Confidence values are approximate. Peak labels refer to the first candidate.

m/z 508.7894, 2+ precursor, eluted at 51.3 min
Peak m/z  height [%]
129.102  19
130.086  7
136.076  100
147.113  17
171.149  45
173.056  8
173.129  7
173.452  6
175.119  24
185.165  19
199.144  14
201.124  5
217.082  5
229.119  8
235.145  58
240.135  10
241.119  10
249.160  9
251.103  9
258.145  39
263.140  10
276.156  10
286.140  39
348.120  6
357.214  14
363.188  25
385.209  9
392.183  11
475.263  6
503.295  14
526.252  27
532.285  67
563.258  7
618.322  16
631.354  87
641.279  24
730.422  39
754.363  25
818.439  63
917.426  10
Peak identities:
175.119 y1 +R
503.295 y4 +EAK
618.322 y5 +D
818.439 y7 +SL
199.144 b2 +VV
171.149 a2
First choice: VVSLDEAKR
Confidence: 0.98
PTMs: none
Formula: C43H77N13O15
Theoretical neutral mass: 1015.5662 Da
Explained intensity: 19%
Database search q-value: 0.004
Protein: 4-hydroxy-3-methylbut-2-enyl diphosphate reductase (ispH, Q8RI52)
Protein positions: 530-538
Organism: Fusobacterium nucleatum
Observed mass: 1015.564 Da
Peptide ends: one end was not made by the enzyme
Residues whose order the peaks leave open: S3-L4, E6-K8

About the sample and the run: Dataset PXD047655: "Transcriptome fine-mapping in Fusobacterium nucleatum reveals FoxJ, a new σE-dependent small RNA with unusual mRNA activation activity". Origin (species): Fusobacterium nucleatum subsp. nucleatum ATCC 23726. Conditions of this sample: strain: ATCC 23726; material: cells; genome: NZ_CP028109.1. Peptides were produced with trypsin as the protease. Measured on Orbitrap Fusion (HCD).